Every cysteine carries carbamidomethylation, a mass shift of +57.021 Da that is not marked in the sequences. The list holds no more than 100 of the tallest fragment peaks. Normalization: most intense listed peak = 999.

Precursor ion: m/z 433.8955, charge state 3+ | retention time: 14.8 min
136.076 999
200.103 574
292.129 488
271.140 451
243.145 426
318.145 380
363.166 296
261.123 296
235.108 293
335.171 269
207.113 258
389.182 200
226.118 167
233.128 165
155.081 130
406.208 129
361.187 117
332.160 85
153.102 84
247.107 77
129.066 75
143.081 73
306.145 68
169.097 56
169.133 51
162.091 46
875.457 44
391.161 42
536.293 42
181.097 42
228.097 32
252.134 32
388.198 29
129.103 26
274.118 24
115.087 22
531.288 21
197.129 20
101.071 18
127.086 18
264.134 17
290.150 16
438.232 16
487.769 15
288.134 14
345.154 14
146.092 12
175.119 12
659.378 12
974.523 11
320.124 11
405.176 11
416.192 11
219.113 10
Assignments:
- imm(Q), 101.071
- y1, 175.119
- y7^2, 438.232
- y8^2, 487.769
- y4, 531.288
- y9^2, 536.293
- y5, 659.378
- y7, 875.457
- y8, 974.523
Candidates:
  PMPVSEKEVQR (more likely than not)

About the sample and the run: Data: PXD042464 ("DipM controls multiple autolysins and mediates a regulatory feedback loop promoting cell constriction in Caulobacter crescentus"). Species sampled: Caulobacter vibrioides. Sample details: strain: NA1000 derivative; material: cells; extract: anti-FLAG co-immunoprecipitation after formaldehyde crosslinking. Proteolysis: trypsin. How were the spectra acquired? On Q Exactive Plus, using HCD.